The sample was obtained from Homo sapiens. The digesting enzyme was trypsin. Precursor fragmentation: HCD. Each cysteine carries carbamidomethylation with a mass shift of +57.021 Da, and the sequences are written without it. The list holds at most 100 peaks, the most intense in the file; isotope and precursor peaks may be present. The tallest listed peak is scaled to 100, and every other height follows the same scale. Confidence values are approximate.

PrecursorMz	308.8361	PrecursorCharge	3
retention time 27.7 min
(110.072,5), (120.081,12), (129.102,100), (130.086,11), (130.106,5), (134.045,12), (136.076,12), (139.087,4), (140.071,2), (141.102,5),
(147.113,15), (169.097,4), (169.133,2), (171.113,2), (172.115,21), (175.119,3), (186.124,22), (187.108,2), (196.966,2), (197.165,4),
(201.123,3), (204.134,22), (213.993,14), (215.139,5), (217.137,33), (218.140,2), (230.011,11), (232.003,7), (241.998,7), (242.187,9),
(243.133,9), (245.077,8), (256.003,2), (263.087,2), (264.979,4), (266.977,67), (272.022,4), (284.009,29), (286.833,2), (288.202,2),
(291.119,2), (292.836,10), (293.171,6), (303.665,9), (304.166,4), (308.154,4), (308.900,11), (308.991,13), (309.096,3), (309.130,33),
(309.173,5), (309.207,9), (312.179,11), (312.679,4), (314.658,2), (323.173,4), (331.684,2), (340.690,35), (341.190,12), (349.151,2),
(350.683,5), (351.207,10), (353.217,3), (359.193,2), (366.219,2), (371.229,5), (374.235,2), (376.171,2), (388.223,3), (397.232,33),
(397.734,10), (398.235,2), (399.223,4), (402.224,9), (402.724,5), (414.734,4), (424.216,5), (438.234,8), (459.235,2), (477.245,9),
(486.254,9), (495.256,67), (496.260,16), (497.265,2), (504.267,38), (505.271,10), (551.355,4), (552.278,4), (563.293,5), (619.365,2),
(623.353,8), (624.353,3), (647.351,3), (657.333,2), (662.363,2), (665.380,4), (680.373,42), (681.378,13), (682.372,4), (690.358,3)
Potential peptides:
1. MLGKGSFGK: firm, 99%
PTMs: none
Mass error: -3.7 ppm
Intensity explained: 52%
Taxon: Homo sapiens
Labelled peaks: 120.081 (Imm-F); 129.102 (y1-H2O); 130.086 (y1-NH3); 130.106 (y1-H2O isotope); 147.113 (y1); 186.124 (y2-H2O); 187.108 (y2-NH3); 204.134 (y2); 217.137 (a2); 218.140 (a2 isotope); 303.665 (y6-NH3 2+); 304.166 (y6-NH3 2+ isotope); 312.179 (y6 2+); 312.679 (y6 2+ isotope); 331.684 (y7-H2O 2+); 340.690 (y7 2+); 341.190 (y7 2+ isotope); 349.151 (int(GSFG)); 351.207 (y3); 388.223 (y8-H2O 2+); 397.232 (y8 2+); 397.734 (y8 2+ isotope); 398.235 (y8 2+ 2nd isotope); 438.234 (y4); 477.245 (y5-H2O); 495.256 (y5); 496.260 (y5 isotope); 497.265 (y5 2nd isotope); 623.353 (y6); 624.353 (y6 isotope); 662.363 (y7-H2O); 680.373 (y7); 681.378 (y7 isotope)